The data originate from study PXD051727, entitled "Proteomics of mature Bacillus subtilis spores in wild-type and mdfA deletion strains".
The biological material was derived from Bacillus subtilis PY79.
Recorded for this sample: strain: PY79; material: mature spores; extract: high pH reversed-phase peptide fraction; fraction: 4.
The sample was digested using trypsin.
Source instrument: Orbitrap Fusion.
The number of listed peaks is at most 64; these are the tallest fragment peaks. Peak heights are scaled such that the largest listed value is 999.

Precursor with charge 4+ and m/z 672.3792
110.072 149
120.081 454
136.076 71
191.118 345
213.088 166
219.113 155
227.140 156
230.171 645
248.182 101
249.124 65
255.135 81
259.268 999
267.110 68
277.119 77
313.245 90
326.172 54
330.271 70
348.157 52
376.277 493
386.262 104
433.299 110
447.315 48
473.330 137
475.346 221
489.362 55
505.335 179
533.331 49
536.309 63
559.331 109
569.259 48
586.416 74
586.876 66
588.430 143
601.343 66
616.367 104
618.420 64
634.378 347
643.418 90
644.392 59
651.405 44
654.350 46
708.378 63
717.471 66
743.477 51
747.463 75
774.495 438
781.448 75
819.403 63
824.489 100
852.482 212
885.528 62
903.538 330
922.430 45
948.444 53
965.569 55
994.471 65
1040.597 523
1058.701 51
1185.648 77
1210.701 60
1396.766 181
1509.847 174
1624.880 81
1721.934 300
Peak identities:
376.277,y1
475.346,y2
588.430,y3
717.471,y4
774.495,y5
903.538,y6
1040.597,y7
1210.701,y9
1396.766,y11
1509.847,y12
1624.880,y13
1721.934,y14
219.113,b2
348.157,b3
852.482,b5
965.569,b6
885.528,y6-H2O
191.118,a2
824.489,a5
213.088,int PD
249.124,int FE-CO
267.110,int HE
277.119,int FE
326.172,int LPD
505.335,int FK[TMT6plex]
569.259,int PDIGEG
616.367,int EFK[TMT6plex]-H2O
618.420,int FK[TMT6plex]L
634.378,int EFK[TMT6plex]
747.463,int EFK[TMT6plex]L
781.448,int FEFK[TMT6plex]
110.072,imm. H
120.081,imm. F
230.171,tag ion
Best candidate: AFEFK[TMT6plex]LPDIGEGIHEGEIVK[TMT6plex] [near certain, 99%]
PTMs: a TMT 6/10/11-plex tag on K5 and a TMT 6/10/11-plex tag on K20
Theoretical neutral mass: 2685.4783 Da
Explained intensity: 68%
Bond coverage: 15 of 19
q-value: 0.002
Protein's organism: Bacillus subtilis